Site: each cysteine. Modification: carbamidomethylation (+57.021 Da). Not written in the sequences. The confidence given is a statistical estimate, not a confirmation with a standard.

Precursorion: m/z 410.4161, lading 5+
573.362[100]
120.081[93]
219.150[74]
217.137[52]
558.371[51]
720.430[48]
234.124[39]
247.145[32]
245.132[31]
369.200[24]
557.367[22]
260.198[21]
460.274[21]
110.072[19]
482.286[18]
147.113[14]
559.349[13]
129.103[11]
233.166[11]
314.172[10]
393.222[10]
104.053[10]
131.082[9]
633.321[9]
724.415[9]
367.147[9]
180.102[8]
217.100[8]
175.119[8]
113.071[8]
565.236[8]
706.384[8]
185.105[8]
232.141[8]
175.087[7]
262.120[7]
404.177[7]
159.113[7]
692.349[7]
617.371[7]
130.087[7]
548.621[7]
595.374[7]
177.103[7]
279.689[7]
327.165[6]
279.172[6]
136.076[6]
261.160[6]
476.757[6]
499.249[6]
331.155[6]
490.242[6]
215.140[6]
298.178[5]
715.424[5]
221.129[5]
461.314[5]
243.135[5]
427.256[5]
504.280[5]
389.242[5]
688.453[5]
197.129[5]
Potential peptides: {"GTFVHSRPDVPMEILHGR": "99%"}
Error: +1.0 ppm
Bonds covered: 9 of 17
Order not fixed by the main ion series: G1-V4, H5-D9, P11-M12
Fragment matches:
  175.119 y1
  232.141 y2
  369.200 y3
  185.105 y3²⁺
  482.286 y4
  595.374 y5
  724.415 y6
  476.757 y8²⁺
  548.621 y14³⁺
  499.249 b9²⁺
  490.242 b9-H2O²⁺
  131.082 a2
  104.053 immonium M
  110.072 immonium H
  120.081 immonium F

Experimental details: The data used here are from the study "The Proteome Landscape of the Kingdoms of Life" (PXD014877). The sample: organism: Gallus gallus; fraction: high-pH fraction 7. Proteins were cut into peptides with trypsin. Which instrument and fragmentation? Q Exactive and HCD.